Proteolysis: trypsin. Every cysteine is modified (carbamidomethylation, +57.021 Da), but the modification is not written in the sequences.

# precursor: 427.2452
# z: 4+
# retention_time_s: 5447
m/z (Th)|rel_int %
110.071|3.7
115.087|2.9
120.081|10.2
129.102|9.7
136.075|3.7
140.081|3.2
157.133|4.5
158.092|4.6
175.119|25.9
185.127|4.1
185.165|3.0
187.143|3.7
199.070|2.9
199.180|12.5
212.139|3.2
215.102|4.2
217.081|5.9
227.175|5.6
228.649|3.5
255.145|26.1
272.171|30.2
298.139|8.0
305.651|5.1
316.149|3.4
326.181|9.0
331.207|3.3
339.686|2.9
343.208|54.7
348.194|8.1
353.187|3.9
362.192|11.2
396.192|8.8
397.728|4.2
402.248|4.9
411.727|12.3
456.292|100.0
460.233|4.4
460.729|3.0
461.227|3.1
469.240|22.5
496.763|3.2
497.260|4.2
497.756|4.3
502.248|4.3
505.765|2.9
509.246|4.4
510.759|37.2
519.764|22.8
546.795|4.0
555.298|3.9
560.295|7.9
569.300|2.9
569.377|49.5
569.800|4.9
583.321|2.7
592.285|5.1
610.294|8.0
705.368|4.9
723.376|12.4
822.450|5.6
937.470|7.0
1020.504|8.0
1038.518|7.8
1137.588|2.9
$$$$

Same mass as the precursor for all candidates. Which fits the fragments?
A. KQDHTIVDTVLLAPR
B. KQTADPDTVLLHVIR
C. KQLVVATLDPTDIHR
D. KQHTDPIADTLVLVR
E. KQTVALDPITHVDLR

A (KQDHTIVDTVLLAPR). b and y ions that find a matching peak: 19 for A, 1 for B, 2 for C, 3 for D and 1 for E.

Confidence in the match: confident
Peak assignments: 175.119 is y1, 272.171 is y2, 343.208 is y3, 456.292 is y4, 228.649 is y4^2, 569.377 is y5, 509.246 is b4, 610.294 is b5, 305.651 is b5^2, 723.376 is b6, 362.192 is b6^2, 822.450 is b7, 411.727 is b7^2, 937.470 is b8, 469.240 is b8^2, 1038.518 is b9, 519.764 is b9^2, 1137.588 is b10, 569.300 is b10^2, 158.092 is y1-NH3, 255.145 is y2-NH3, 326.181 is y3-NH3, 120.081 is b2-H2O^2, 592.285 is b5-H2O, 705.368 is b6-H2O, 353.187 is b6-H2O^2, 460.233 is b8-H2O^2, 460.729 is b8-NH3^2, 1020.504 is b9-H2O, 510.759 is b9-H2O^2, 560.295 is b10-H2O^2, 157.133 is int. LA-CO, 185.127 is int. LA, 199.070 is int. DT-H2O, 199.180 is int. LL-CO, 215.102 is int. VD, 217.081 is int. DT, 227.175 is int. LL, 298.139 is int. VDT-H2O, 316.149 is int. VDT, 110.071 is imm. H, 461.227 is b8-NH3^2 isotope